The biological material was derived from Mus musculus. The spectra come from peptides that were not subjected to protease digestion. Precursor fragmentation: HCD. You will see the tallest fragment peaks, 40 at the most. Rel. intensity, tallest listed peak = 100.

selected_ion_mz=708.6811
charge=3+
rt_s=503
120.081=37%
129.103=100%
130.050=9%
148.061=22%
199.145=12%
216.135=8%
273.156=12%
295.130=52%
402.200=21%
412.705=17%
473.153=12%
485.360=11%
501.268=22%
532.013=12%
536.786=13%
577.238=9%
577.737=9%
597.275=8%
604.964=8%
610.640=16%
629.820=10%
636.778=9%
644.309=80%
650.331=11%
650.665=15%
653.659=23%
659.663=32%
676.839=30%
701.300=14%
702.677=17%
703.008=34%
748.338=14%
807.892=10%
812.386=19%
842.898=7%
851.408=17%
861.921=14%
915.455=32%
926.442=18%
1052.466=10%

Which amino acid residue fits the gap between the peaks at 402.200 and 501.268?
The spacing comes out at 99.068. That corresponds to valine (V), residue mass 99.068.

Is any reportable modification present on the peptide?
No, there is none to report.

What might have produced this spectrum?
SGKEVKGEEKGENQNSKFE
Chance of being right: 99%

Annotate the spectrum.
120.081 = imm. F | 130.050 = y(1)-H2O | 148.061 = y(1) | 216.135 = internal SK | 273.156 = b(3) | 295.130 = y(2) | 402.200 = b(4) | 501.268 = b(5) | 536.786 = b(10)^2+ | 629.820 = b(12)^2+ | 702.677 = parent-H2O^3+ | 703.008 = parent-NH3^3+ | 748.338 = y(13)^2+ | 807.892 = b(15)^2+ | 812.386 = y(14)^2+ | 842.898 = b(16)-NH3^2+ | 851.408 = b(16)^2+ | 861.921 = y(15)^2+ | 915.455 = b(17)^2+ | 926.442 = y(16)^2+ | 1052.466 = y(9)

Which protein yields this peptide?
Secretogranin-1 (Chgb, P16014), residues 64 to 82.